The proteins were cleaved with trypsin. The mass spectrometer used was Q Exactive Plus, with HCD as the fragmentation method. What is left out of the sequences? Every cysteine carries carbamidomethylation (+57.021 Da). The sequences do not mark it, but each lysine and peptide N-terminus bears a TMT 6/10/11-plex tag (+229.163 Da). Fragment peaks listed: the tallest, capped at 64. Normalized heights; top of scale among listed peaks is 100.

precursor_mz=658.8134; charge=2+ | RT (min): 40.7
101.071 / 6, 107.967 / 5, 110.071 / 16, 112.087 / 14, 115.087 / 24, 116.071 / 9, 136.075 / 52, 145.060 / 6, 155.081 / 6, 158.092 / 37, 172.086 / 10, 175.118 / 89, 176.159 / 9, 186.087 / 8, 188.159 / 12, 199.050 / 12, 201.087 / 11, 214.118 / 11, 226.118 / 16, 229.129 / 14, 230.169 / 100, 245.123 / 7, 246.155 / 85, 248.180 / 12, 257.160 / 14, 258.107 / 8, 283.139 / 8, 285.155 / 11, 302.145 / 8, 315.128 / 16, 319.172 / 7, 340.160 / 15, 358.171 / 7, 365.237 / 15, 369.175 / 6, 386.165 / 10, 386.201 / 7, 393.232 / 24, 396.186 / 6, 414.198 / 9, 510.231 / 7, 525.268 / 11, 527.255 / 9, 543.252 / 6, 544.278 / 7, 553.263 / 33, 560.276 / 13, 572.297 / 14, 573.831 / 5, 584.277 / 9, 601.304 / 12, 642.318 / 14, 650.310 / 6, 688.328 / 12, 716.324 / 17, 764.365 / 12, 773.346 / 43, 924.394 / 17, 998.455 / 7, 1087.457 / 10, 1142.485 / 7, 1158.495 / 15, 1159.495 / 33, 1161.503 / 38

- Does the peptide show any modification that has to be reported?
  No reportable modification.

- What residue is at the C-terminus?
  Arginine, i.e. R.

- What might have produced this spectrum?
  YCYGPQGSR
Conf.: very strong, 99%
Other possibilities: none in contention

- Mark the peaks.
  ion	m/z
intact tag	230.17
y1	175.12
imm Y	136.08
b4	773.35
y1-NH3	158.09
b2	553.26
b1	393.23
y8	924.39
b3	716.32
a1	365.24
int(GPQG)	340.16
imm R-NH3	112.09
y6	601.30
a3	688.33
y7	764.37
a2	525.27
y6-NH3	584.28
y5-NH3	527.26
y3-NH3	302.15
int(GPQ)	283.14
b6	998.46
y5	544.28
y2-NH3	245.12
y3	319.17
imm Q	101.07

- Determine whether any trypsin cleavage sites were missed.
  No, none.

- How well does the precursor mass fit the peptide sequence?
  Calc. m/z 658.8164, error -4.5 ppm.

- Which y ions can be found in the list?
  y1, y3, y5, y6, y7 and y8.